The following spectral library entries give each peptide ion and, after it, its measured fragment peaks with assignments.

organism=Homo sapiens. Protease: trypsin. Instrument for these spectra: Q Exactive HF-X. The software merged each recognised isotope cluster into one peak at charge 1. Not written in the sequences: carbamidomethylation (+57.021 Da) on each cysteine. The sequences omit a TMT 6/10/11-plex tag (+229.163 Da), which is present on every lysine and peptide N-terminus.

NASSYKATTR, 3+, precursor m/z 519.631
1. 110.07[71]
2. 112.09[81] [immonium R-17]
3. 115.09[52]
4. 136.08[80] [immonium Y]
5. 155.13[227]
6. 156.12[94]
7. 158.09[107] [y(1)-17]
8. 173.15[115]
9. 175.12[406] [y(1)]
10. 186.15[109]
11. 214.61[87]
12. 230.17[743] [tag ion]
13. 299.06[54]
14. 300.06[57]
15. 344.21[57] [b(1)]
16. 585.31[141]
17. 589.32[60] [b(4)]
18. 1109.64[171] [b(6)]
19. 1180.68[80] [b(7)]
20. 1210.73[91]
21. 1213.68[59] [y(9)]
22. 1242.63[102]
23. 1246.65[65]
24. 1248.64[69]
25. 1281.73[57] [b(8)]
26. 1327.72[61]
27. 1383.74[100]
28. 1398.76[262]
29. 1400.76[632]
30. 1512.86[74]
31. 1538.87[55]
32. 1556.88[999] [parent]
33. 2111.20[116]
34. 2128.24[89]
35. 2131.22[108]
36. 2209.30[85]
37. 2248.30[63]
38. 2266.33[183]
39. 2282.35[134]
40. 2284.34[364]
Confidence: 99%

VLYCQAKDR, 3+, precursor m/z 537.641
1. 101.07[64] [immonium Q]
2. 110.07[225]
3. 112.09[66] [immonium R-17]
4. 133.04[107] [immonium C(cam)]
5. 136.08[181] [immonium Y]
6. 158.09[83] [y(1)-17]
7. 173.15[86]
8. 175.12[618] [y(1)]
9. 176.16[62]
10. 186.15[69]
11. 188.16[71]
12. 230.17[999] [tag ion]
13. 248.18[85]
14. 301.24[112] [a(1)]
15. 303.21[102]
16. 329.24[181] [b(1)]
17. 331.22[59]
18. 344.21[182]
19. 376.28[103]
20. 417.27[140]
21. 442.32[211] [b(2)]
22. 445.26[479]
23. 558.35[136]
24. 560.32[70]
25. 588.36[67]
26. 605.39[107] [b(3)]
27. 689.36[107]
28. 802.44[60]
29. 959.56[92]
30. 1074.65[303]
31. 1127.56[67]
32. 1169.60[65] [y(7)]
33. 1243.75[63]
34. 1282.68[95] [y(8)]
35. 1296.65[52]
36. 1302.66[59]
37. 1436.80[58] [b(8)]
38. 1455.78[370]
39. 1588.90[62]
40. 1610.91[367] [parent]
Confidence: 98%

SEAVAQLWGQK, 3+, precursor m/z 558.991
1. 101.07[152] [immonium Q]
2. 102.06[76] [immonium E]
3. 110.07[203]
4. 120.08[89]
5. 132.08[90]
6. 136.08[97]
7. 159.09[904] [immonium W]
8. 170.06[81]
9. 175.12[154]
10. 200.10[137] [int AQ]
11. 214.31[84]
12. 230.17[958] [tag ion]
13. 248.18[117]
14. 317.20[55] [b(1)]
15. 338.18[93]
16. 343.26[102]
17. 376.28[608] [y(1)]
18. 446.25[218] [b(2)]
19. 487.31[110] [y(2)-17]
20. 489.29[85] [a(3)]
21. 504.34[201] [y(2)]
22. 517.28[702] [b(3)]
23. 541.32[68]
24. 544.33[61] [y(3)-17]
25. 561.36[999] [y(3)]
26. 574.33[62]
27. 588.36[118] [a(4)]
28. 616.35[916] [b(4)]
29. 687.39[650] [b(5)]
30. 704.41[132]
31. 730.41[119] [y(4)-17]
32. 747.44[340] [y(4)]
33. 787.45[121] [a(6)]
34. 815.45[620] [b(6)]
35. 860.52[60] [y(5)]
36. 928.53[84] [b(7)]
37. 960.51[85]
38. 1116.64[335]
39. 1116.78[334]
40. 1128.70[87]
Confidence: 99%

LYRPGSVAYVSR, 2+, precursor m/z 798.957
1. 112.09[36] [immonium R-17]
2. 136.08[67] [immonium Y]
3. 158.09[40] [y(1)-17]
4. 173.15[21]
5. 175.12[194] [y(1)]
6. 230.17[194] [tag ion]
7. 245.13[41] [y(2)-17]
8. 262.15[30] [y(2)]
9. 315.26[51] [a(1)]
10. 343.26[93] [b(1)]
11. 506.32[38] [b(2)]
12. 620.40[55]
13. 645.39[49] [b(3)-17]
14. 662.42[42] [b(3)]
15. 790.46[67]
16. 887.50[22]
17. 935.50[55] [y(9)]
18. 936.50[101]
19. 1046.64[36]
20. 1056.61[47] [b(8)-17]
21. 1074.64[53]
22. 1209.71[104]
23. 1236.70[22] [b(9)]
24. 1237.70[109]
25. 1238.63[22]
26. 1308.77[70]
27. 1336.77[55]
28. 1380.75[22]
29. 1395.81[52]
30. 1423.76[144]
31. 1423.80[29]
32. 1440.68[64]
33. 1440.81[39]
34. 1441.81[49]
35. 1537.88[75]
36. 1555.89[57]
37. 1562.88[48]
38. 1580.89[558]
39. 1597.80[100]
40. 1597.91[999]
Confidence: 99%

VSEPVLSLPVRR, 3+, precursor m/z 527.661
1. 110.07[117]
2. 120.08[82]
3. 124.09[327]
4. 136.08[113]
5. 143.12[385]
6. 169.13[133]
7. 171.11[120]
8. 175.12[449] [y(1)]
9. 183.15[65]
10. 197.13[120]
11. 214.44[95]
12. 215.14[70]
13. 226.13[238]
14. 230.17[718] [tag ion]
15. 301.24[62] [a(1)]
16. 329.24[144] [b(1)]
17. 353.23[94] [int PVR]
18. 355.17[79]
19. 371.24[104]
20. 376.28[103]
21. 386.26[71]
22. 416.27[134] [b(2)]
23. 463.31[90]
24. 510.32[244] [y(4)-17]
25. 517.32[132] [a(3)]
26. 545.31[999] [b(3)]
27. 565.31[134]
28. 571.36[66]
29. 572.40[90]
30. 642.37[133] [b(4)]
31. 710.43[64] [y(6)-17]
32. 711.44[69]
33. 713.44[223] [a(5)]
34. 741.44[378] [b(5)]
35. 846.52[150]
36. 1037.67[152]
37. 1423.85[81]
38. 1793.13[101]
39. 1799.14[72]
40. 1951.26[356]
Confidence: 99%